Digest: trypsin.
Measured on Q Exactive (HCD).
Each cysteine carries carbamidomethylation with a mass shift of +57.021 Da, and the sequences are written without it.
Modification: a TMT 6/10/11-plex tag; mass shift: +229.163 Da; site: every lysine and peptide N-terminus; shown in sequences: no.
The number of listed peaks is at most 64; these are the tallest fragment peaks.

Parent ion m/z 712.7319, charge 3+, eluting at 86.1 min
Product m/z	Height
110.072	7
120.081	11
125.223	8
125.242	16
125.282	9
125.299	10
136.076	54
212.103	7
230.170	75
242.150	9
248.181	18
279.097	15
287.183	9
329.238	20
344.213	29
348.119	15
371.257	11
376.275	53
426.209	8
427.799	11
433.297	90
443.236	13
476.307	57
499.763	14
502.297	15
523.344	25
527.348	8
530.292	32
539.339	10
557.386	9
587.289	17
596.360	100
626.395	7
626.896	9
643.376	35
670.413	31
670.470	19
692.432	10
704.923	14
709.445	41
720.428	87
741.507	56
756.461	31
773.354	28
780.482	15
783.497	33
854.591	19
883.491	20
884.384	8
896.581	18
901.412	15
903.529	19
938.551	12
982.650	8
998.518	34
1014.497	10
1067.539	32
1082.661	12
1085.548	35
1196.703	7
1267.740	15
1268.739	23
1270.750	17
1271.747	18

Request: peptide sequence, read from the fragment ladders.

A precursor at m/z 712.7319 with charge 3+ means a neutral mass of 2135.174 Da.

y ions: C-terminus first, starting mass water plus a proton (19.018):
y1 376.275: +357.257 = K(+229.16)
y2 433.297: +57.022 = G
y3 596.360: +163.063 = Y
y4 709.445: +113.085 = L/I
y5 780.482: +71.037 = A
y7 938.551: +158.069 = a gap that may be A + S, or G + T (this step gives no order)
From the last y ion to the whole peptide (MH+): 1197.63 = an open gap

Reading the b ions from the N-terminus, with a proton (1.007) as the start:
b1 329.238: +328.231 = V with the terminal +229.16
b2 476.307: +147.069 = F
b4 720.428: +244.121 = a gap that may be F + P, or L/I + M (this step gives no order)
b5 883.491: +163.063 = Y
b6 998.518: +115.027 = D
b7 1085.548: +87.030 = S

b 1085.548 plus y 938.551 differs from the neutral mass plus two protons by 113.09 = L/I

So far the sequence reads VF<244.121>YDSL<158.069>ALYGK, with masses in place of the unread parts. Leu and Ile weigh the same, so both are written L.

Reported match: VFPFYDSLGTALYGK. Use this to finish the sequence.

The gap of 244.121 is PF, calculated 244.121.
The gap of 158.069 is GT, calculated 158.069.
Calculated mass 2135.171 Da; observed 2135.174 Da.

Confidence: 0.99
Identified fragments: Imm-F 120.081; Imm-Y 136.076; tag ion 230.170; internal YD 279.097; b1 329.238; y1 376.275; y2 433.297; b2 476.307; y3 596.360; a4 692.432; y4 709.445; b4 720.428; y5 780.482; b5 883.491; y7 938.551; b6 998.518; b7-H2O 1067.539; b7 1085.548